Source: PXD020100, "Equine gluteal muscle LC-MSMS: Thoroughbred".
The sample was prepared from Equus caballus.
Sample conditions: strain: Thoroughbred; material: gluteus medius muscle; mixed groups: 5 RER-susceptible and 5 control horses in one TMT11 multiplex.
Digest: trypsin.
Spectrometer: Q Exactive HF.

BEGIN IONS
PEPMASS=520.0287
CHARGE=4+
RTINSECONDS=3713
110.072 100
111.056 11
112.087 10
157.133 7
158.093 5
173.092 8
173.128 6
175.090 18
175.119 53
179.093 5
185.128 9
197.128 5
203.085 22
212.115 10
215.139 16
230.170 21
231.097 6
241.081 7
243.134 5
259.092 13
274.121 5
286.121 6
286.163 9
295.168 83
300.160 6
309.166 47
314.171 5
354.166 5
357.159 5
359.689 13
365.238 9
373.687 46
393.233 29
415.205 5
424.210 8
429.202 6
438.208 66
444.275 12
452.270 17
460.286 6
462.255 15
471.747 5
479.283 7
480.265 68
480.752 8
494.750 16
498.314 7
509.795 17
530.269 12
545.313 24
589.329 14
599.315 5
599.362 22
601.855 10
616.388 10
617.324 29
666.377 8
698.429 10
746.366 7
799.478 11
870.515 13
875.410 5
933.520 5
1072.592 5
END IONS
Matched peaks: 175.119 [y1], 616.388 [y5], 444.275 [y8 2+], 509.795 [y9 2+], 545.313 [y10 2+], 601.855 [y11 2+], 666.377 [y12 2+], 393.233 [b1], 480.265 [b2], 617.324 [b3], 309.166 [b3 2+], 746.366 [b4], 373.687 [b4 2+], 875.410 [b5], 438.208 [b5 2+], 494.750 [b6 2+], 530.269 [b7 2+], 158.093 [y1-NH3], 498.314 [y4-NH3], 599.362 [y5-NH3], 698.429 [y6-NH3], 799.478 [y7-NH3], 870.515 [y8-NH3], 1072.592 [y10-NH3], 462.255 [b2-H2O], 599.315 [b3-H2O], 300.160 [b3-H2O 2+], 429.202 [b5-H2O 2+], 365.238 [a1], 452.270 [a2], 589.329 [a3], 157.133 [int(IA-CO)], 173.092 [int(AT)], 175.090 [int(AM-CO)], 185.128 [int(IA)], 203.085 [int(AM)], 215.139 [int(EI-CO)], 231.097 [int(EE-CO)], 241.081 [int(EE-H2O)], 243.134 [int(EI)], 259.092 [int(EE)], 274.121 [int(AMA)], 314.171 [int(EIA)], 110.072 [imm H], 112.087 [imm R-NH3], 230.170 [whole tag]
Likeliest peptide: (+229.16)-YSHEEIAMATVTALRR
P(correct): 0.99
PTMs: a TMT 6/10/11-plex tag on the N-terminus; Formula: C87[13C]4H150N25[15N]O27S; Monoisotopic mass: 2076.0989 Da; Precursor mass error: -6.3 ppm; Source protein: Fructose-bisphosphate aldolase (ALDOA, A0A3Q2L254); Species: Equus caballus; Residues whose order the peaks leave open: A9-V11, T12-R15